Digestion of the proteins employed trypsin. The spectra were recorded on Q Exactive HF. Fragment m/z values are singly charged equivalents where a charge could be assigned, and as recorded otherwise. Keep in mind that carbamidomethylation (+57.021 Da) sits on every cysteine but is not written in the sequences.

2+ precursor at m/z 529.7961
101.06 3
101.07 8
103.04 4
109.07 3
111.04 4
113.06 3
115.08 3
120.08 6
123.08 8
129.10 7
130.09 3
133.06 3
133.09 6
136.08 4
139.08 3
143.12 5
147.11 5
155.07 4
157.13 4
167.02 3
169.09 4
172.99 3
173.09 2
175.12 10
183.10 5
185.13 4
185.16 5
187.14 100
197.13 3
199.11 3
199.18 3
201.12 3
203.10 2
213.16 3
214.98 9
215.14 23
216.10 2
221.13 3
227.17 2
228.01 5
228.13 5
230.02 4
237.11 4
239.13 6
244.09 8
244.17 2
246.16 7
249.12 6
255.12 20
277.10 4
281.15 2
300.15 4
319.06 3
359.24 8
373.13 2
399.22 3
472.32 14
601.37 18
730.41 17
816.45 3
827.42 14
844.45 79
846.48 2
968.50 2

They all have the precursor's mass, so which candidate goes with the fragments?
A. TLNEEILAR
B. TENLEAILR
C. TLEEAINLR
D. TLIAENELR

TLNEEILAR, option A.

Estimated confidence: near certain, 99%
Identified fragments: 175.12 y1; 246.16 y2; 359.24 y3; 472.32 y4; 601.37 y5; 730.41 y6; 844.45 y7; 215.14 b2; 827.42 y7-NH3; 197.13 b2-H2O; 187.14 a2; 157.13 int. LA-CO; 185.13 int. LA; 199.18 int. IL-CO; 216.10 int. NE-CO; 227.17 int. IL; 228.13 int. LN; 244.09 int. NE; 373.13 int. NEE